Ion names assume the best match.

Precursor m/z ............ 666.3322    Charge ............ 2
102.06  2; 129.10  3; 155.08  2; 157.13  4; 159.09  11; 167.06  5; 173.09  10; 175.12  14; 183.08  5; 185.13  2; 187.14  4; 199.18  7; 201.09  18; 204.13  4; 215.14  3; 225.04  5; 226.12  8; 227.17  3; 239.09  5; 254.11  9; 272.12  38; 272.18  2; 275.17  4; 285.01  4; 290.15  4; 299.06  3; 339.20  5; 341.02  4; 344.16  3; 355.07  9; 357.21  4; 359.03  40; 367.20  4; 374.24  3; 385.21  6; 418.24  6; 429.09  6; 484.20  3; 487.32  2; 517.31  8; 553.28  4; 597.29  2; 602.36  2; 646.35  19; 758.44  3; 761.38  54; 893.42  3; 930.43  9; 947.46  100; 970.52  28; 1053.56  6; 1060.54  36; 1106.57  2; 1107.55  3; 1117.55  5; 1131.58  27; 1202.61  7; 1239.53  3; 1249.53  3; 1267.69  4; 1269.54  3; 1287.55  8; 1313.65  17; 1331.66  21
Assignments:
mz,ion
175.12,y1 +R
290.15,y2 +D
418.24,y3 +K
517.31,y4 +V
646.35,y5 +E
761.38,y6 +D
947.46,y7 +W
1060.54,y8 +L
1131.58,y9 +A
1202.61,y10 +A
201.09,b2 +EA
272.12,b3 +A
385.21,b4 +L
930.43,y7-NH3
183.08,b2-H2O
254.11,b3-H2O
367.20,b4-H2O
553.28,b5-H2O
102.06,a1
173.09,a2
357.21,a4
1331.66,precursor
157.13,internal AL-CO
185.13,internal AL
159.09,imm(W)
Peptide candidates:
#1 EAALWDEVKDR 99%
PTMs: none; Chemical formula: C58H90N16O20; Error: -1.4 ppm; Backbone bonds with an ion: 10 of 10; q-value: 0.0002; Protein: Phosphate transporter subunit ATP-binding component of ABC superfamily (pstB, A0A2K5ATB6); Species: Candidatus Nitrosocaldus; Precursor neutral mass: 1330.650 Da

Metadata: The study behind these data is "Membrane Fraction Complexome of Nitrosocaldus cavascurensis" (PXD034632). organism=Candidatus Nitrosocaldus cavascurensis. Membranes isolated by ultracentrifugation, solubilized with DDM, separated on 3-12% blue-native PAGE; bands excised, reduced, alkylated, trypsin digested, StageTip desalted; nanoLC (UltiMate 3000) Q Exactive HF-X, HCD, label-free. Sample conditions: material: cell membrane fraction; medium: freshwater medium with 1 mM ammonium chloride and 1 mM pyruvate; setting: bioreactor batch culture at 68 °C, pH 7.0; extract: n-dodecyl-beta-D-maltoside solubilized membrane proteins, blue-native PAGE gel bands. Digestion enzyme: trypsin. Fragments with a clear isotope pattern were recalculated as singly charged ions.